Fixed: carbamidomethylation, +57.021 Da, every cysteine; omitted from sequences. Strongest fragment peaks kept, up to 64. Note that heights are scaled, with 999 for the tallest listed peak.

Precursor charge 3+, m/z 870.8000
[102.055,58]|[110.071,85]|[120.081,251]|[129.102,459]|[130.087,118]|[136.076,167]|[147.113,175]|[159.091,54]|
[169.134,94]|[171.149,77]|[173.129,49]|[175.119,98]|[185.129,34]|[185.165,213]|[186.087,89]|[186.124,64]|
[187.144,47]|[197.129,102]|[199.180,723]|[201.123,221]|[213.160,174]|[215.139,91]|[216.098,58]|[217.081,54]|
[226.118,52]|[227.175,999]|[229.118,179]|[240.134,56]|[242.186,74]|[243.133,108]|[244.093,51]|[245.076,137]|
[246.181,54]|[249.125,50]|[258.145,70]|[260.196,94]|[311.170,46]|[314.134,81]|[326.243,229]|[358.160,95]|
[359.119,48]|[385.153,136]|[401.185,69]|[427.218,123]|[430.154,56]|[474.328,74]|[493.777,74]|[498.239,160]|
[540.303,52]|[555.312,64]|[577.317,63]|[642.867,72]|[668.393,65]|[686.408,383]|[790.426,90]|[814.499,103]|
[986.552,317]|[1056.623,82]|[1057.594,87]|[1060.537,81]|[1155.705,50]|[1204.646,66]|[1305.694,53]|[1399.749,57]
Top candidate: LLVLEDEN[Deamidated]ANVDEVELKPDTLIK
Reliability: unlikely, 35%
Not ruled out: LLVLEDENAN[Deamidated]VDEVELKPDTLIK (unlikely, 35%); LLVLEDENANVDEVELKPDTLIK isolated at M+1 (unlikely, 25%)
Protein: Cullin-1 (CUL1, Q13616) | Protein positions: 648-670 | Observed mass: 2609.378 Da
Assigned peaks (top candidate): {"147.113": "y1", "260.196": "y2", "187.144": "y3^2", "474.328": "y4", "686.408": "y6", "814.499": "y7", "1056.623": "y9", "1155.705": "y10", "642.867": "y11^2", "1399.749": "y12", "227.175": "b2", "326.243": "b3", "129.102": "y1-H2O", "130.087": "y1-NH3", "242.186": "y2-H2O", "668.393": "y6-H2O", "199.180": "a2", "1305.694": "prec^2", "185.165": "LV-CO internal", "186.087": "AN internal", "197.129": "TL-H2O internal", "201.123": "EV-CO internal", "213.160": "LV internal", "215.139": "TL internal", "217.081": "DT internal", "229.118": "EV internal", "243.133": "LE internal", "245.076": "ED internal", "314.134": "PDT internal", "358.160": "LED internal", "427.218": "PDTL internal", "430.154": "EN[Deamidated]AN internal", "540.303": "PDTLI internal", "102.055": "immonium E"}

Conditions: The biological material was derived from Homo sapiens. The sample: material: fibroblast cells; treatment: interleukin 1-beta; extract: nuclear protein fraction; method: data-dependent LC-MS/MS, Q Exactive, label-free. Digestion: trypsin. Fragmented using HCD.